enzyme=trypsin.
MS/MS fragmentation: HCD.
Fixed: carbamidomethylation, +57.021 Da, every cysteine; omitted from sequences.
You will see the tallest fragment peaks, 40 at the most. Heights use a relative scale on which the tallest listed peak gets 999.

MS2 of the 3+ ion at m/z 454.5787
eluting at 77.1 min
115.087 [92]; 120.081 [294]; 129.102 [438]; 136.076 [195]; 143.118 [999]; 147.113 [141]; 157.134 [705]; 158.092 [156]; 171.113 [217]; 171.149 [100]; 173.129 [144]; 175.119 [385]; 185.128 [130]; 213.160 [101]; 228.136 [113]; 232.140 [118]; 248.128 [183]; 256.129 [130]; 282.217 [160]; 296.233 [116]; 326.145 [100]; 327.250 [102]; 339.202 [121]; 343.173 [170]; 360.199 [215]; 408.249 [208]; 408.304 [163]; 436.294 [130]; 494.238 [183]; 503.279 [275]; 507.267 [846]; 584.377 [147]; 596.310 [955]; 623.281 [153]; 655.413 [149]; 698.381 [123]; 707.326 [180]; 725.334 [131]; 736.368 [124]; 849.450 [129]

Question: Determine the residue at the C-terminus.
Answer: Arginine [R].

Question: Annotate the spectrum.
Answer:
a2 143.118
y1-NH3 158.092
b2 171.113
y1 175.119
internal ADR 343.173
y4 494.238
y8²⁺ 503.279
y10²⁺ 596.310
y5 623.281
y6 736.368
y7 849.450

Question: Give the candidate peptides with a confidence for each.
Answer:
  AVADRLLEMTSR (99%)